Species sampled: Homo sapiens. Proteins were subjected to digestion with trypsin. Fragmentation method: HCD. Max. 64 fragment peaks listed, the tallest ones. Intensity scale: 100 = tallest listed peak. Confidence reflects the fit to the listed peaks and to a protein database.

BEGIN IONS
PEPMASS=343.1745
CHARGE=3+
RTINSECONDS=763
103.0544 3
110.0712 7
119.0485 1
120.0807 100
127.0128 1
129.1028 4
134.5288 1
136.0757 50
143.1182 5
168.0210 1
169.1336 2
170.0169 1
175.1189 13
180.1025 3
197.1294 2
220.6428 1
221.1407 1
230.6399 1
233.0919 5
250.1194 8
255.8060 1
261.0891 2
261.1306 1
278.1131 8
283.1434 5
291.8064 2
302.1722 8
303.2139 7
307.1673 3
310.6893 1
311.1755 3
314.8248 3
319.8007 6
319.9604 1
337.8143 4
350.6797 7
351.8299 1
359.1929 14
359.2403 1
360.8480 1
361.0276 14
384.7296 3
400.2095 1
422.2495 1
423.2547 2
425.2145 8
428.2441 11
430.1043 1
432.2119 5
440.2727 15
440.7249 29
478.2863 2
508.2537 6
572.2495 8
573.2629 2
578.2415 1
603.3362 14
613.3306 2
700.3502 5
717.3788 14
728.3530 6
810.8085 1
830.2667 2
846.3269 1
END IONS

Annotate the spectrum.
110.0712 imm(H), 120.0807 imm(F), 136.0757 imm(Y), 175.1189 y1, 220.6428 y3²⁺, 250.1194 int. YN-CO, 278.1131 int. YN, 283.1434 a2, 302.1722 y4²⁺, 303.2139 y2, 350.6797 y5-NH3²⁺, 359.1929 y5²⁺, 432.2119 y6-NH3²⁺, 440.2727 y3, 440.7249 y6²⁺, 603.3362 y4, 700.3502 y5-NH3, 717.3788 y5

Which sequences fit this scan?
{"FYNYHKR": "99%"}